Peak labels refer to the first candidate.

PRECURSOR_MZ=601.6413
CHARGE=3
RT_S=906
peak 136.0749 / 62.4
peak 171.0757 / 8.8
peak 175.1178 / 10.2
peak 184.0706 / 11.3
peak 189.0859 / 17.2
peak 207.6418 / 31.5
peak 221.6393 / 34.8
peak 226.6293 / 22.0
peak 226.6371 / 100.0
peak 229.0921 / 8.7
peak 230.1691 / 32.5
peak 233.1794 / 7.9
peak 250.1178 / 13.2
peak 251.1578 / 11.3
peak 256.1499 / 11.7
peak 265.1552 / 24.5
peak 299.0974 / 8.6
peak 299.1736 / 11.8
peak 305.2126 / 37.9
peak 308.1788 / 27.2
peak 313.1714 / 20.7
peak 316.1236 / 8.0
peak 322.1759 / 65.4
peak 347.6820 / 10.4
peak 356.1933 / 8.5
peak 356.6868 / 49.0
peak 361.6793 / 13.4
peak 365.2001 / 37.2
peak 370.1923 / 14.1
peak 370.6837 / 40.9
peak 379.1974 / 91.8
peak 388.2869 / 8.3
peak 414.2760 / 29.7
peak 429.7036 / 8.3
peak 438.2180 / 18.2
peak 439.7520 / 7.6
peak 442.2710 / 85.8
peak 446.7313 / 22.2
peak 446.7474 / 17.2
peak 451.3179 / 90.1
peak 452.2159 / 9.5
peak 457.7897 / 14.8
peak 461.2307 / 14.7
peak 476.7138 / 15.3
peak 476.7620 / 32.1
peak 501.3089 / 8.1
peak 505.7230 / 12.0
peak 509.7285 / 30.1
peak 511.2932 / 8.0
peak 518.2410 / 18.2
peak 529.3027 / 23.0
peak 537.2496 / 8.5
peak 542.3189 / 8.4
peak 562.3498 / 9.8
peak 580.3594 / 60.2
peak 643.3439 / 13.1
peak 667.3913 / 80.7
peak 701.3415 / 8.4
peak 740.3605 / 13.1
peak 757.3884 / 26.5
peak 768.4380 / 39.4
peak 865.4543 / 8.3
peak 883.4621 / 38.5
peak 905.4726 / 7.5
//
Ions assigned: 451.3179 y1+ +K[TMTpro], 580.3594 y2+ +E, 667.3913 y3+ +S, 768.4380 y4+ +T, 883.4621 y5+ +D, 442.2710 b1+ +[TMTpro]-H, 221.6393 b1++, 529.3027 b2+ +S, 265.1552 b2++, 643.3439 b3+ +N, 322.1759 b3++, 757.3884 b4+ +N, 379.1974 b4++, 518.2410 b6++ +YD, 562.3498 y2-H2O+, 865.4543 y5-H2O+, 511.2932 b2-H2O+, 256.1499 b2-H2O++, 313.1714 b3-H2O++, 740.3605 b4-NH3+, 370.1923 b4-H2O++, 370.6837 b4-NH3++, 452.2159 b5-NH3++, 509.7285 b6-NH3++, 414.2760 a1+, 501.3089 a2+, 171.0757 int(TS-H2O), 189.0859 int(TS), 229.0921 int(NN), 316.1236 int(SNN), 136.0749 imm(Y), 305.2126 whole tag
Proposed peptide: [TMTpro]-HSNNYDTSEK[TMTpro] [99%]
Modifications: a TMTpro tag on the N-terminus and a TMTpro tag on K10
Elemental formula: C64[13C]14H121N17[15N]4O27
Calculated mass: 1801.9092 Da
Error: -3.9 ppm
Matched intensity: 63%
Bond coverage: 9 of 9
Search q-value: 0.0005
Protein: Inositol polyphosphate 5-phosphatase K (Inpp5k, Q8C5L6)
Measured neutral mass: 1801.902 Da
Residues the ladder does not order: none

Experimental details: Biological source: Mus musculus. The sample: material: tibialis anterior muscle; fraction: 54. The proteins underwent trypsin digestion. Which instrument and fragmentation? Orbitrap Exploris 480 and HCD.